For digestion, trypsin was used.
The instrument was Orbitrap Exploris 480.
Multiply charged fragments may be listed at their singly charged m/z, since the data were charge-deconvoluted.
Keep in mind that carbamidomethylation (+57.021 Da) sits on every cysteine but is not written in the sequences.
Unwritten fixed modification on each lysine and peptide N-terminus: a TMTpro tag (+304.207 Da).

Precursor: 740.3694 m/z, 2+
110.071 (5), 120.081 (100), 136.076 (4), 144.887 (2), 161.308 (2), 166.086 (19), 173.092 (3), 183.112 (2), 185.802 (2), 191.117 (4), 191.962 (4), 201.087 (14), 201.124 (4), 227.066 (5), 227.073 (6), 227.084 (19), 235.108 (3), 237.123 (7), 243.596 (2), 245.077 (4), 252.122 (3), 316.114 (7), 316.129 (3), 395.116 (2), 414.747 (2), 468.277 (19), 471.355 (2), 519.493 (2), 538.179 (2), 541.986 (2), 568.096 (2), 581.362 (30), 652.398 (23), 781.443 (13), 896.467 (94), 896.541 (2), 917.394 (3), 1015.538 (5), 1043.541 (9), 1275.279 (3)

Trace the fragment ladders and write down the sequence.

Given a precursor m/z of 740.3694 and a charge of 2+, the neutral mass equals 1478.724 Da.

Here is the b series, read from the N-terminus and starting from a proton (1.007):
b1 468.277: +467.270 = Y with the terminal +304.21
b2 581.362: +113.085 = L/I
b3 652.398: +71.036 = A
b4 781.443: +129.045 = E
b5 896.467: +115.024 = D
b6 1043.541: +147.074 = F
The whole peptide (MH+ - H2O) lies 418.18 above the last b ion, matching a gap of unknown composition

Reading, N- to C-terminus: YLAEDF{418.18} (unresolved stretches are given as masses). L = Leu or Ile.

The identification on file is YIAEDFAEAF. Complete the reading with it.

418.18 = AEAF (calculated 418.185)
The whole peptide comes to 1478.725 Da, against 1478.724 measured.

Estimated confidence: firm, 99%
Peak identities: imm(F) = 120.081, imm(Y) = 136.076, y1 = 166.086, internal AE-CO = 173.092, internal AE = 201.087, internal ED-H2O = 227.066, y2 = 237.123, internal ED = 245.077, internal AED = 316.114, b1 = 468.277, b2 = 581.362, b3 = 652.398, b4 = 781.443, b5 = 896.467, a6 = 1015.538, b6 = 1043.541